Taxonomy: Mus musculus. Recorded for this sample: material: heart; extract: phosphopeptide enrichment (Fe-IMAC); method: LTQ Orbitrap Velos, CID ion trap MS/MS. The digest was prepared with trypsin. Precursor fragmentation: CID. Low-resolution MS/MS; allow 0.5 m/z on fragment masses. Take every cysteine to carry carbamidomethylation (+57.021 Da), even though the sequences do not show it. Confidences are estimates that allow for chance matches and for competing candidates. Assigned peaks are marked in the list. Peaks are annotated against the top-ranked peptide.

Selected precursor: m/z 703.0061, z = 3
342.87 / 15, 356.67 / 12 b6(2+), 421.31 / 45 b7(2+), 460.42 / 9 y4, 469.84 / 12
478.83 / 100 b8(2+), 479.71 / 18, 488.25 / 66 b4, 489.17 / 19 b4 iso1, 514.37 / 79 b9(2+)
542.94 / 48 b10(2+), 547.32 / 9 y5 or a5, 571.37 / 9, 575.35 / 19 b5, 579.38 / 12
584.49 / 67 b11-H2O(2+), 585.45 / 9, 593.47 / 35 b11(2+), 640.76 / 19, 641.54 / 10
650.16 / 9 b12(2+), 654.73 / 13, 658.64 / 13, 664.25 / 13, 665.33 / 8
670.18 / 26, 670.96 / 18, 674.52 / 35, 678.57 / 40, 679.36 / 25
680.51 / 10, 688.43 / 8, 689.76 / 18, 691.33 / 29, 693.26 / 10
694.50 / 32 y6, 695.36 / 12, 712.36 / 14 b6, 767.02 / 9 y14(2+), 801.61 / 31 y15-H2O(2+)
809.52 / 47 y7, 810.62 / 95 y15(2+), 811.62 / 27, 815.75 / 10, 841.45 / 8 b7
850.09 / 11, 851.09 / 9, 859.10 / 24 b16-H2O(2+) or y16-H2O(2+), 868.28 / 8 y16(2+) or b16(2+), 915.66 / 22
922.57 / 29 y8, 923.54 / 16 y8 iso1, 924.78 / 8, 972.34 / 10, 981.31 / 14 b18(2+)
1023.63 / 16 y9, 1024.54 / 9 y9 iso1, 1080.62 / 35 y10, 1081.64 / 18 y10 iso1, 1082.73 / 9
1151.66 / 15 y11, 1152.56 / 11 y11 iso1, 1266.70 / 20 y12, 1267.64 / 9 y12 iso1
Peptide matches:
1. (+27.99)-RTSDSHEDAGTLDFSSLLK: good, 85%
Mods: formylation on the N-terminus; Share of listed intensity explained: 67%; Protein: Myosin-binding protein C, cardiac-type (Mybpc3, Q3UIK0); Residues: 288-306; Measured neutral mass: 2105.996 Da